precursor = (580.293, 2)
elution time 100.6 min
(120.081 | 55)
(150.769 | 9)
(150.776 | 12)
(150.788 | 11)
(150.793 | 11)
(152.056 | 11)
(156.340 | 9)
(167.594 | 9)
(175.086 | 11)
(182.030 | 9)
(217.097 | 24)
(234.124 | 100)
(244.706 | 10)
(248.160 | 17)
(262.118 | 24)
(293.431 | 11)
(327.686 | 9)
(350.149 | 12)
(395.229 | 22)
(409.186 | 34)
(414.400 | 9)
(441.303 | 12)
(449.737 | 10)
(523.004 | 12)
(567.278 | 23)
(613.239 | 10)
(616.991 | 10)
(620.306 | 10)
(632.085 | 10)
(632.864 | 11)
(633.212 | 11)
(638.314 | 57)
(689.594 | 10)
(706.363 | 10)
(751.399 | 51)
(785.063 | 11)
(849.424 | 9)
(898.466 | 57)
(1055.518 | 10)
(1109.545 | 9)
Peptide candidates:
1. NFFLAGDFTK (almost certain, 99%)
Mods: none | Calculated mass: 1158.5710 Da | Matched intensity: 60% | Cleavages seen: 6 of 9 | Protein match: Phytoene dehydrogenase (PDS, Q6J213) | Residues: 492-501 | Observed mass: 1158.571 Da | Order taken from the database: N1-F2, G6-D7, T9-K10
What each peak is:
234.124  a2+
898.466  y8+
638.314  y6+
120.081  imm(F)
751.399  y7+
409.186  b3+
262.118  b2+
567.278  y5+
395.229  y3+
248.160  y2+
449.737  y8++
620.306  y6-H2O+

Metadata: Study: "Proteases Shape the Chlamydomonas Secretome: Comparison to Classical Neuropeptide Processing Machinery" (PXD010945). In terms of species, the sample is from Chlamydomonas reinhardtii. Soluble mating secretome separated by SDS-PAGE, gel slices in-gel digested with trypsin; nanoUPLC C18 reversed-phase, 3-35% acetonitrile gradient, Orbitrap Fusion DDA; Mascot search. Peptides were generated by digestion with trypsin. Instrument used: Orbitrap Fusion.